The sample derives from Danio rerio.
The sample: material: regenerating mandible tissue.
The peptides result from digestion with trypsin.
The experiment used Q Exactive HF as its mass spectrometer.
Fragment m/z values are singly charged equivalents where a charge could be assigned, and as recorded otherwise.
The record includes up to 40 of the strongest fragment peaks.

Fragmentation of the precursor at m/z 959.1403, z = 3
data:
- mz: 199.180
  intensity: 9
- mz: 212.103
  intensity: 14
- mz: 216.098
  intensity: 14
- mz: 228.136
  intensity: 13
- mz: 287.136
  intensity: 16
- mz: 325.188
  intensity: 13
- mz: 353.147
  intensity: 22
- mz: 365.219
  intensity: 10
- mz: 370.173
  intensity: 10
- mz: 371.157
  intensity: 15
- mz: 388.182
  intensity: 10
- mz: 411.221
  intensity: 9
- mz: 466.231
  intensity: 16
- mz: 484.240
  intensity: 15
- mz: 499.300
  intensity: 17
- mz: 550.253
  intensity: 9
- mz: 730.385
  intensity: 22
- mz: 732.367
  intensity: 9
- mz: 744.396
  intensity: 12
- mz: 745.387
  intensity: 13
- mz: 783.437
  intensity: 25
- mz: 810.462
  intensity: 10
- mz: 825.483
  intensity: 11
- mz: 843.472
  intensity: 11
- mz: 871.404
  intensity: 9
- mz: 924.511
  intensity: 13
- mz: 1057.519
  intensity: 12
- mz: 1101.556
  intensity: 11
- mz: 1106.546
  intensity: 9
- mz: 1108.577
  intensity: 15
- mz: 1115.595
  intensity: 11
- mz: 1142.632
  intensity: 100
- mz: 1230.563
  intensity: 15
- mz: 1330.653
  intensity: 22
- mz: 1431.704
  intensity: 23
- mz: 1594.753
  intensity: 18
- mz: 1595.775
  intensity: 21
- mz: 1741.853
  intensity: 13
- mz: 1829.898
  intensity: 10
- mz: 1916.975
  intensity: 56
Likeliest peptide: QSATLYVGNLSFYTTEEQVHELFAK - very likely
Modified residues: none | Chemical formula: C131H195N31O42 | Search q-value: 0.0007 | Protein match: Nuclear cap-binding protein subunit 2 (ncbp2, Q8JGR6) | Protein's organism: Danio rerio | Precursor neutral mass: 2874.399 Da
Ion assignments:
365.219	y3
744.396	y6
843.472	y7
1330.653	y11
1431.704	y12
1594.753	y13
1741.853	y14
1106.546	y19++
216.098	b2
287.136	b3
388.182	b4
370.173	b4-H2O
371.157	b4-NH3
484.240	b5-NH3
745.387	b7-H2O